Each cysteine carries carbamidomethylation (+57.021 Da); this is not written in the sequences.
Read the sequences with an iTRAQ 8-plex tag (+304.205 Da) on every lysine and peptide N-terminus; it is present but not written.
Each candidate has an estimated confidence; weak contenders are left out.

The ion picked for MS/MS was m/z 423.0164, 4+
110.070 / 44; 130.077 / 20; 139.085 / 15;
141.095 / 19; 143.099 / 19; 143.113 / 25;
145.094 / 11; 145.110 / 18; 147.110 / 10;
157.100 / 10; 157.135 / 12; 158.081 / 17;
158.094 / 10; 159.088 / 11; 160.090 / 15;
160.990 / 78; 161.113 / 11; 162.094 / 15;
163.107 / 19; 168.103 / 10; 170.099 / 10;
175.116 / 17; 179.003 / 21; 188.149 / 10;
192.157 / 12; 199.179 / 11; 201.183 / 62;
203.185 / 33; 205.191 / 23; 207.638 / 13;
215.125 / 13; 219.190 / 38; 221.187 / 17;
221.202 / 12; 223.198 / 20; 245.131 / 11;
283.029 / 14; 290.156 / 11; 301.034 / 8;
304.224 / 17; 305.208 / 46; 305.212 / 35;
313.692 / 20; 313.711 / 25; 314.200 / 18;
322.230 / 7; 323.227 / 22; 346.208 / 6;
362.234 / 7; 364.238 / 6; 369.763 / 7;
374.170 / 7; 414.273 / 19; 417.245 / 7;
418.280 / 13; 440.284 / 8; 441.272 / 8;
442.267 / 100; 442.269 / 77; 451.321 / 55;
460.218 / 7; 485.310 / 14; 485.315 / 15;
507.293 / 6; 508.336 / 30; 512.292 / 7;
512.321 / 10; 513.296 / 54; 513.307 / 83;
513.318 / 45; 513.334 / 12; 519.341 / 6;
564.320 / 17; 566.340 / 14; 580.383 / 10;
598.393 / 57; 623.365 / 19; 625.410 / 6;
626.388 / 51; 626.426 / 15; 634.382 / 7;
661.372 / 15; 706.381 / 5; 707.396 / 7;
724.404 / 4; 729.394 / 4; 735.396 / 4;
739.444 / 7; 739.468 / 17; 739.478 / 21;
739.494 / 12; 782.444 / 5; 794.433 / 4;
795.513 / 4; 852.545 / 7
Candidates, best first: {"HAIILLTDGK": "confident, 99%"}
Elemental formula: C63[13C]14H133N19[15N]2O20
Monoisotopic mass: 1688.0446 Da
Intensity explained: 28%
Bonds covered: 9 of 9
Source protein: Complement C2 (C2, A0ABI7YSI3)
Residues: 582-591
Taxon: Felis catus
Order not shown by the fragments: none
Ions assigned: y1 = 451.321, y2 = 508.336, y3 = 623.365, y4 = 724.404, b1 = 442.269, b2 = 513.307, b3 = 626.388, b4 = 739.478, b5 = 852.545, y4-NH3 = 707.396, a1 = 414.273, a2 = 485.315, a3 = 598.393, imm H = 110.070, tag ion = 305.212

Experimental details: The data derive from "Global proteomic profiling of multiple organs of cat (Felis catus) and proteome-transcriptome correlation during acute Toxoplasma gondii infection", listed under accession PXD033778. The sample was obtained from Felis catus. Experimental condition: time: 7 days post-infection. The peptides result from digestion with trypsin. Spectra from TripleTOF 5600.